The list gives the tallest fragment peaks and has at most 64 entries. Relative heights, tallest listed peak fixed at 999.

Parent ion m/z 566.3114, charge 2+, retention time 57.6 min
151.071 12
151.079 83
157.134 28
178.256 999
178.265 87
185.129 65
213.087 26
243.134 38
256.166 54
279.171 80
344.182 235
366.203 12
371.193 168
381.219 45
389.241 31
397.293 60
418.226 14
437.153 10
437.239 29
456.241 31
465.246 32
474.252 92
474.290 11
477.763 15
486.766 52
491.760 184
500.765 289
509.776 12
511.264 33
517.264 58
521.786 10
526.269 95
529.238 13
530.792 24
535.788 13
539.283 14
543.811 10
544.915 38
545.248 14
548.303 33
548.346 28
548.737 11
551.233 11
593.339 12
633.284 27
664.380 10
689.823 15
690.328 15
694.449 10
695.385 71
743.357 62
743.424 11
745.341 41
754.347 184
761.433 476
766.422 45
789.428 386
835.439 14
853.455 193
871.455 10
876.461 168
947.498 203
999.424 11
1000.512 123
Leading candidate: ALADPARASFL
Estimated probability: 99%
Alternatives: -
Chemical formula: C51H82N14O15; Error: -0.1 ppm; Explained intensity: 45%; Bonds covered: 10 of 10; Protein: Xaa-Pro dipeptidase (PEPD, P12955); Location: 425-435; Neutral mass: 1130.608 Da; Order not fixed by the main ion series: none
Peak identities:
157.134,a2
185.129,b2
213.087,internal DP
256.166,b3
279.171,y2
366.203,y3
371.193,b4
381.219,y7^2
418.226,b9-H2O^2
437.239,y4
465.246,y9-H2O^2
474.252,y9^2
491.760,b10-H2O^2
500.765,b10^2
521.786,y10-H2O^2
530.792,y10^2
539.283,b6
593.339,y5
664.380,y6
695.385,b7
743.424,y7-H2O
761.433,y7
766.422,b8
835.439,b9-H2O
853.455,b9
876.461,y8
947.498,y9

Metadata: Sample origin: Homo sapiens. Recorded for this sample: material: brain tumor tissue; clinical group: medulloblastoma; extract: HLA class I immunoprecipitation (W6/32). The samples were not digested with a protease. Spectra were recorded on Orbitrap Fusion Lumos using CID fragmentation.